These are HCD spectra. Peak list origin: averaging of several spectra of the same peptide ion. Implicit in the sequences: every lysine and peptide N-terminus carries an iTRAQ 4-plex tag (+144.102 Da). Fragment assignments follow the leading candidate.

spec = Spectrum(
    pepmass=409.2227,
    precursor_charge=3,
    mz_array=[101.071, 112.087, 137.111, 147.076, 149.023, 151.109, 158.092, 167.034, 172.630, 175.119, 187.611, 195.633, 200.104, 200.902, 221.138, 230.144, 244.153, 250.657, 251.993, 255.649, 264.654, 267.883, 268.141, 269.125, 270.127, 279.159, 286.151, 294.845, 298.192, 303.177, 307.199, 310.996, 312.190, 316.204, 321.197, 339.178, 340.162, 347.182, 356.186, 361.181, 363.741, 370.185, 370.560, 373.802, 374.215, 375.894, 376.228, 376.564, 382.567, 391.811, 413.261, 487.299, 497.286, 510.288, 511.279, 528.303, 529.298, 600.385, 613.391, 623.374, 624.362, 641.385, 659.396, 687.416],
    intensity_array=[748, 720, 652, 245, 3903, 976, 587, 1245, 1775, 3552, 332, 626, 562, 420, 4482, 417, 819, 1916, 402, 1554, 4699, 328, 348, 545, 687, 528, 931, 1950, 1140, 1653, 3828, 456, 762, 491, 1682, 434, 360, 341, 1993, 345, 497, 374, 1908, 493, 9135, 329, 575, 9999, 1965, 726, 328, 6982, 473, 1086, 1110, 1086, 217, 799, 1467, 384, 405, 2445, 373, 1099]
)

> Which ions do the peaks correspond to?
175.119 y1; 303.177 y2; 374.215 y3; 187.611 y3^2; 487.299 y4; 244.153 y4^2; 600.385 y5; 687.416 y6; 151.109 b1^2; 270.127 b3^2; 370.185 b5^2; 158.092 y1-NH3; 286.151 y2-NH3; 221.138 b3-H3PO4^2; 528.303 b4-H3PO4; 264.654 b4-H3PO4^2; 641.385 b5-H3PO4; 321.197 b5-H3PO4^2; 361.181 b5-H2O^2; 413.261 b7-H3PO4^2; 376.564 precursor-H3PO4^3; 200.104 internal AQ; 101.071 imm. Q; 112.087 imm. R-NH3; 529.298 b4-H3PO4 iso1

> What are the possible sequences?
1. RAS(+79.97)SLLAQR (prob. 95%)